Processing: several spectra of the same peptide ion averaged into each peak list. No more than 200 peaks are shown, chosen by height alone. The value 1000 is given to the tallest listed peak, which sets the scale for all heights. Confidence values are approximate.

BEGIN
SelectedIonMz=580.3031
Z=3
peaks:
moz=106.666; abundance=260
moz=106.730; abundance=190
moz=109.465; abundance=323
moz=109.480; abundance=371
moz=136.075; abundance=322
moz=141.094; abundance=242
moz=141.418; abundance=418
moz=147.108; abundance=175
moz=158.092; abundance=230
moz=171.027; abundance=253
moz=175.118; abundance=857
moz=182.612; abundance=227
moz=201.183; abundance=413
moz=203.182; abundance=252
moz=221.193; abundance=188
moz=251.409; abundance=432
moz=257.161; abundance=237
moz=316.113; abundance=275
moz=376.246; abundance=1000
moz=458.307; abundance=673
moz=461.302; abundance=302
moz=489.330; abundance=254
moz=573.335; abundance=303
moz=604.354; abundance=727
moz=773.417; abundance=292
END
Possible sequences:
  (+304.21)-ALDM(+15.99)NTAEDAIVR [0.99]
PTMs: an iTRAQ 8-plex tag on the N-terminus and oxidation on M4 | Elemental formula: C65[13C]7H123N20[15N]O26S | Calculated monoisotopic mass: 1737.8874 Da | Bonds covered: 7 of 12 | Protein match: Thiamine thiazole synthase, chloroplastic (THI1, Q38814) | Protein positions: 259-271 | Taxon: Arabidopsis thaliana | Order not shown by the fragments: M4-T6, A7-E8, A10-V12
Fragment annotation: 175.118 is y1+ +R, 458.307 is y4+ +AIV, 573.335 is y5+ +D, 773.417 is y7+ +AE, 376.246 is b1+ +(+304.21)-A, 489.330 is b2+ +L, 604.354 is b3+ +D, 158.092 is y1-NH3+, 257.161 is y2-NH3+, 316.113 is int. AED

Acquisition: Species: Arabidopsis thaliana. Fragmentation mode: HCD.